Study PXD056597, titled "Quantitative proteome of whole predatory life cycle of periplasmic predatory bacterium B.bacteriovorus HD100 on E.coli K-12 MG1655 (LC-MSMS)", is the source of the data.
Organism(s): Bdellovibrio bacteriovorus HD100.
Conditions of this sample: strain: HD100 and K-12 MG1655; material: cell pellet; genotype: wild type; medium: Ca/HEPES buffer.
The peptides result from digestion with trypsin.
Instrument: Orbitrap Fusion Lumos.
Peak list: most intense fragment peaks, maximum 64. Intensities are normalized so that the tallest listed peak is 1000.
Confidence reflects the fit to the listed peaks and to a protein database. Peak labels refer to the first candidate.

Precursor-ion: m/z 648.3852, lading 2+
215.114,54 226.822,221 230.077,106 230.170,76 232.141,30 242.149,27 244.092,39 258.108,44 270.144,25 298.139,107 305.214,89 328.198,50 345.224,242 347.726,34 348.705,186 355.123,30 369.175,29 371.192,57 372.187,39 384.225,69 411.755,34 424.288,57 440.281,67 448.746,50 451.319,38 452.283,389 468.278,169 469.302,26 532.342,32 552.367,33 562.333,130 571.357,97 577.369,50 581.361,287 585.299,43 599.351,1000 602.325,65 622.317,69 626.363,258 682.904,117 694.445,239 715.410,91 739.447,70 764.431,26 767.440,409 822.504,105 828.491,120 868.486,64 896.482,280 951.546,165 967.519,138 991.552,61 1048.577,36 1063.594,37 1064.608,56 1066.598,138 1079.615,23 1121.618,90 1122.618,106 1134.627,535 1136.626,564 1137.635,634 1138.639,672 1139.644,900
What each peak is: 232.141 y(2) | 345.224 y(3) | 602.325 y(5) | 715.410 y(6) | 828.491 y(7) | 468.278 b(1) | 581.361 b(2) | 694.445 b(3) | 822.504 b(4) | 951.546 b(5) | 215.114 y(2)-NH3 | 328.198 y(3)-NH3 | 585.299 y(5)-NH3 | 440.281 a(1) | 305.214 tag ion
Proposed peptide: [TMTpro]-YLIQELGR
Conf.: very strong
Modified residues: a TMTpro tag on the N-terminus | Elemental formula: C53[13C]7H99N13[15N]2O16 | Calculated monoisotopic mass: 1294.7570 Da | Share of listed intensity explained: 18% | Backbone bonds with an ion: 6 of 7 | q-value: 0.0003 | Protein: RNA polymerase sigma factor SigA (rpoD, Q6MR57) | Organism: Bdellovibrio bacteriovorus | Neutral mass: 1294.756 Da | Residues the ladder does not order: G7-R8